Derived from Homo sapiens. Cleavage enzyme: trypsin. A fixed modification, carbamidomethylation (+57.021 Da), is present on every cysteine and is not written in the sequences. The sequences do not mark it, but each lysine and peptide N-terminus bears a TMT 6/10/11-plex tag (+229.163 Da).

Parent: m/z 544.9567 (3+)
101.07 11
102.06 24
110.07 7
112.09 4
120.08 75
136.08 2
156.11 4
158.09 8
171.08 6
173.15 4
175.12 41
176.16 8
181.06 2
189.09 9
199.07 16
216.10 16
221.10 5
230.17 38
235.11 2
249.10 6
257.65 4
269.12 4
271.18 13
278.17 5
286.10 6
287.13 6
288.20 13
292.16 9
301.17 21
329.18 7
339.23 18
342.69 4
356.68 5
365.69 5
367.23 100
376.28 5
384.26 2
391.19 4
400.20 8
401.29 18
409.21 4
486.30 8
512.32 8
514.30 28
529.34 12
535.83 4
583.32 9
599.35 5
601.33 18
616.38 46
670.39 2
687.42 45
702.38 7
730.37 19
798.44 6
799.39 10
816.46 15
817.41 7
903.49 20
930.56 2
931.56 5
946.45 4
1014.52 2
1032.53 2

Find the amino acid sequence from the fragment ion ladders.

The precursor m/z of 544.9567 at charge 3+ translates to a neutral mass of 1631.848 Da.

The y series is read from the C-terminus and starts from water plus a proton (19.018):
y1 175.12: +156.10 = R
y2 288.20: +113.08 = L/I
y3 401.29: +113.09 = L/I
y4 529.34: +128.05 = Q
y5 616.38: +87.04 = S
y6 687.42: +71.04 = A
y7 816.46: +129.04 = E
y8 903.49: +87.03 = S
y9 1032.53: +129.04 = E
Interval from the last y ion to the full peptide (MH+): 600.33 = a gap of unknown composition

Take a proton (1.007) as the start and read the b series from the N-terminus:
b1 367.23: +366.22 = H with the terminal +229.16
b2 514.30: +147.07 = F
b3 601.33: +87.03 = S
b4 730.37: +129.04 = E
b5 817.41: +87.04 = S
b6 946.45: +129.04 = E

The peptide comes out as HFSESEASQILR, calculated mass 1631.847 Da. Caveat: nothing in these steps tells L from I.

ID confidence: 99%
Peak labels:
175.12  y1
288.20  y2
401.29  y3
529.34  y4
616.38  y5
687.42  y6
816.46  y7
903.49  y8
1032.53  y9
367.23  b1
514.30  b2
257.65  b2^2+
601.33  b3
301.17  b3^2+
730.37  b4
365.69  b4^2+
817.41  b5
409.21  b5^2+
946.45  b6
158.09  y1-NH3
271.18  y2-NH3
384.26  y3-NH3
512.32  y4-NH3
599.35  y5-NH3
670.39  y6-NH3
798.44  y7-H2O
1014.52  y9-H2O
583.32  b3-H2O
292.16  b3-H2O^2+
356.68  b4-H2O^2+
799.39  b5-H2O
400.20  b5-H2O^2+
339.23  a1
486.30  a2
702.38  a4
216.10  int SQ
235.11  int FS
269.12  int ASQ-H2O
287.13  int ASQ
329.18  int SQI
101.07  immonium Q
102.06  immonium E
110.07  immonium H
112.09  immonium R-NH3
120.08  immonium F
230.17  intact tag